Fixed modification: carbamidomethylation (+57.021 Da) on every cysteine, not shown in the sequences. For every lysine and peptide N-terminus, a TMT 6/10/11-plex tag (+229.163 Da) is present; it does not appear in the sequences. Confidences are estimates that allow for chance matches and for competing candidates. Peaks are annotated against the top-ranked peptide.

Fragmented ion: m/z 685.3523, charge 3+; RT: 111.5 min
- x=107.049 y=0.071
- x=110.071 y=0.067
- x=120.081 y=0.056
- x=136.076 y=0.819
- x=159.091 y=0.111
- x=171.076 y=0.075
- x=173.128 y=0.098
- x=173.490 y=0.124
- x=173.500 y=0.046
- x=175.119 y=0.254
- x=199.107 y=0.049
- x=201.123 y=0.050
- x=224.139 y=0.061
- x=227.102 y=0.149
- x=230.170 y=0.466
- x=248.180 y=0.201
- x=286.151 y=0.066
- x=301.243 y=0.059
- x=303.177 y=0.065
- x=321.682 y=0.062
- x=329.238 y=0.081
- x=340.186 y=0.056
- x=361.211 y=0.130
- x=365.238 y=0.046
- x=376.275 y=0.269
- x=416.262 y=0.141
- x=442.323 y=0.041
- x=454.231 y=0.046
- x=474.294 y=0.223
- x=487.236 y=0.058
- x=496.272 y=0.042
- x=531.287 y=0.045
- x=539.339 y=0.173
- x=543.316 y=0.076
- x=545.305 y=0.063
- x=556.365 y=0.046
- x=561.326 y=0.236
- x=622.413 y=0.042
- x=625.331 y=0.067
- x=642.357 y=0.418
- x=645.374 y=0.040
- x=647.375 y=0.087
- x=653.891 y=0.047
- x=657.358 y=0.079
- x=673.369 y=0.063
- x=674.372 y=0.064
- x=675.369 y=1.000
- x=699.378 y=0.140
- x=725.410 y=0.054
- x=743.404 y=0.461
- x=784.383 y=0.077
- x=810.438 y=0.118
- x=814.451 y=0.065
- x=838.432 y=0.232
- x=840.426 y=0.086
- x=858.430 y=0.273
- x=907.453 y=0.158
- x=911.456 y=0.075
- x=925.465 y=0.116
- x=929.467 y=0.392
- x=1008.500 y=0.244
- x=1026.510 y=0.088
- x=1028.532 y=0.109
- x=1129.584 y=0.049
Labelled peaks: 175.12: y1, 303.18: y2, 416.26: y3, 545.31: y4, 642.36: y5, 321.68: y5²⁺, 743.40: y6, 858.43: y7, 929.47: y8, 1028.53: y9, 1129.58: y10, 361.21: b1, 474.29: b2, 561.33: b3, 675.37: b4, 838.43: b5, 925.47: b6, 1026.51: b7, 286.15: y2-NH3, 625.33: y5-NH3, 840.43: y7-H2O, 911.46: y8-H2O, 543.32: b3-H2O, 657.36: b4-H2O, 907.45: b6-H2O, 1008.50: b7-H2O, 647.38: a4, 810.44: a5, 173.13: internal LS-CO, 199.11: internal TP, 201.12: internal LS, 227.10: internal PE, 340.19: internal PEI, 136.08: immonium Y, 230.17: whole tag
Shortlist:
* MLSNYSTVADTPEIQR	secure, 99%
Molecular formula: C85[13C]4H145N22[15N]O30S | Calculated monoisotopic mass: 2053.0353 Da | Bond coverage: 15 of 15 | Stretches of unproven order: none

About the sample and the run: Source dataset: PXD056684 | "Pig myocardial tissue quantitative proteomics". The sample material stems from Sus scrofa domesticus. Recorded for this sample: strain: Large White; material: myocardial tissue. Digest: trypsin. Mass spectrometer: Orbitrap Fusion. Fragmentation method: HCD.